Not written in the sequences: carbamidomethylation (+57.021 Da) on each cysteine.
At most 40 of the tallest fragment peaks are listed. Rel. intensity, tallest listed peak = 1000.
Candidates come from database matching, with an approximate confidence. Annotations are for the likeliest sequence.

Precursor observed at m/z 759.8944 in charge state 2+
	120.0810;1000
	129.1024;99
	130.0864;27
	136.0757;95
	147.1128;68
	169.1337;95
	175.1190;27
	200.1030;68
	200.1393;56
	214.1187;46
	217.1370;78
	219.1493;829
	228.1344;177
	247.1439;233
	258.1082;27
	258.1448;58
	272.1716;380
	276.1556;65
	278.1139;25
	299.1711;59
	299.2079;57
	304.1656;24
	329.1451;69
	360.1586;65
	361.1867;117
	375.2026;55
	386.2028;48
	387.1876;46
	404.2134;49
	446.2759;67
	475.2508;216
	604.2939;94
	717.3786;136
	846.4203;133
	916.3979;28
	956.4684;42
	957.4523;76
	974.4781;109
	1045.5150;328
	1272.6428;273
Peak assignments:
147.1128,y1
276.1556,y2
404.2134,y3
475.2508,y4
604.2939,y5
717.3786,y6
846.4203,y7
974.4781,y8
1045.5150,y9
1272.6428,y12
247.1439,b2
304.1656,b3
361.1867,b4
129.1024,y1-H2O
130.0864,y1-NH3
258.1448,y2-H2O
386.2028,y3-H2O
387.1876,y3-NH3
956.4684,y8-H2O
957.4523,y8-NH3
219.1493,a2
200.1030,int. AQ
214.1187,int. VGG
228.1344,int. GGI
258.1082,int. QE
299.1711,int. GGIA
329.1451,int. AQE
120.0810,F immonium
Candidate: FVGGIAQELEAQEK
Probability: 0.99
Mods: none | Chemical formula: C67H107N17O23 | Intensity explained: 81% | Observed mass: 1517.774 Da | Residues whose order the peaks leave open: F1-V2

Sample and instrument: The protease here was trypsin. Acquisition was done on Q Exactive.